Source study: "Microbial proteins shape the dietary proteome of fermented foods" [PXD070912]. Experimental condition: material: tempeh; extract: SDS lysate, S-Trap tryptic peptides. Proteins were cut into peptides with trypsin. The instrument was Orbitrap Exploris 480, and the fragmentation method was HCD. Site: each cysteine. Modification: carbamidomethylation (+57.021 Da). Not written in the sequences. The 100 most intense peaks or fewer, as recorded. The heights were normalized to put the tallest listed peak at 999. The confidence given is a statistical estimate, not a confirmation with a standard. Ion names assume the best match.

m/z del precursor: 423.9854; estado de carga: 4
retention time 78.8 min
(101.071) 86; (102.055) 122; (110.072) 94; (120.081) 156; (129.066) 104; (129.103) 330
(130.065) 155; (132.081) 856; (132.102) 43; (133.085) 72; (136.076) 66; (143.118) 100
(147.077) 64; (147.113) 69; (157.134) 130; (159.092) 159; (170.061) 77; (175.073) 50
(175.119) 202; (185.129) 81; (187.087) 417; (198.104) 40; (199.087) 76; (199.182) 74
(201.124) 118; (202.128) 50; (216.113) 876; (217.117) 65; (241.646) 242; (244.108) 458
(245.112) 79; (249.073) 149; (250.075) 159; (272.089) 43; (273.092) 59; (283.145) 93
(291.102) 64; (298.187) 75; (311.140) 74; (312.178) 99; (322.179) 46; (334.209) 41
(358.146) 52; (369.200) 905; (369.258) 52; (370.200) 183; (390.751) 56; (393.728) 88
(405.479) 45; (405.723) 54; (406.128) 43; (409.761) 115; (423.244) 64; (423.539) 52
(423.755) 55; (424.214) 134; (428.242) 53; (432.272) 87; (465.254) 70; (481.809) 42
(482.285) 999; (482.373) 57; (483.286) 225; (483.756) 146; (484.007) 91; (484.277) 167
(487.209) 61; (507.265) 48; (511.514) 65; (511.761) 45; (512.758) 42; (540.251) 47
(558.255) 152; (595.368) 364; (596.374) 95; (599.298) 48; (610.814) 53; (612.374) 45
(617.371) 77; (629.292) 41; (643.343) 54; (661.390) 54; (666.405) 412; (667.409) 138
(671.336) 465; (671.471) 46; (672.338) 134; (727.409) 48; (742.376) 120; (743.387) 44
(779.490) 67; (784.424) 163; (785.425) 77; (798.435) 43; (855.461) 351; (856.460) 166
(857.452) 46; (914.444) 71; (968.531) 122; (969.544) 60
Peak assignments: 175.119 is y1+ +R, 312.178 is y2+ +H, 369.200 is y3+ +G, 482.285 is y4+ +L, 241.646 is y4++, 595.368 is y5+ +I, 298.187 is y5++, 666.405 is y6+ +A, 779.490 is y7+ +I, 661.390 is y12++, 244.108 is b2+ +GW, 914.444 is b9+, 465.254 is y4-NH3+, 216.113 is a2+, 110.072 is immonium H, 159.092 is immonium W, 217.117 is a2+ M+1, 245.112 is b2+ M+1, 370.200 is y3+ M+1, 483.286 is y4+ M+1, 596.374 is y5+ M+1, 667.409 is y6+ M+1
Interpretation: GWGADDKAIIAILGHR
Probability: 0.99
Elemental formula: C76H121N23O21
Theoretical neutral mass: 1691.9107 Da
Precursor mass error: +1.0 ppm
Intensity explained: 42%
Bonds covered: 9 of 15
Measured neutral mass: 1691.912 Da
Order not shown by the fragments: G1-W2, G3-A4, D5-I9